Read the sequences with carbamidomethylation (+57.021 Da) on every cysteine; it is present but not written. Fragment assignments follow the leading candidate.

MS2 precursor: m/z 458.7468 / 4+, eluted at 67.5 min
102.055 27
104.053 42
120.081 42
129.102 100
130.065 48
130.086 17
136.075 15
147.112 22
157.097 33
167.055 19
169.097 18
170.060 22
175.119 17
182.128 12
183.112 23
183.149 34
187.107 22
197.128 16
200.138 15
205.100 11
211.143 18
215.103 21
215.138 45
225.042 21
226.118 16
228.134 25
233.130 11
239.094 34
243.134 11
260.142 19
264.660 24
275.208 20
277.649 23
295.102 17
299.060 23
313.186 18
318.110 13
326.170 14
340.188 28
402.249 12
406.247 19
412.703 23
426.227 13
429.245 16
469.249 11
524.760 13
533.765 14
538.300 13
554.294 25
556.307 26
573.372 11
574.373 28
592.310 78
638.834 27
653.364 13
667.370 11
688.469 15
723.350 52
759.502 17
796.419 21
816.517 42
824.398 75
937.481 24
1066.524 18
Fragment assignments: 102.06 is E immonium; 104.05 is M immonium; 129.10 is y1-H2O; 130.09 is y1-NH3; 147.11 is y1; 187.11 is a2; 215.10 is b2; 275.21 is y2; 318.11 is int. MGE; 340.19 is int. PIE; 406.25 is y3; 412.70 is y7 2+; 426.23 is y11 3+; 469.25 is y8 2+; 524.76 is y9-H2O 2+; 533.77 is y9 2+; 538.30 is b5-H2O; 556.31 is b5; 592.31 is y5; 638.83 is y11 2+; 653.36 is b6; 723.35 is y6; 824.40 is y7; 937.48 is y8; 1066.52 is y9
Best candidate: VDNKVPIEITMGEMKK
Certainty: 0.99
Chemical formula: C79H138N20O25S2 | Theoretical neutral mass: 1830.9583 Da | Precursor error: -0.1 ppm | Explained intensity: 47% | Protein: NADP-dependent oxidoreductase domain-containing protein (AXG93_2789s1170, A0A176W814) | Residues: 127-142 | Organism: Marchantia polymorpha | Residues the ladder does not order: V1-D2, N3-V5, G12-E13

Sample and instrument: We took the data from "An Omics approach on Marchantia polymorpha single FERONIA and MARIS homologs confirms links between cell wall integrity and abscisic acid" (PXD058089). The analysed material came from Marchantia polymorpha. Protease used: trypsin. Spectra were recorded on Q Exactive Plus using HCD fragmentation.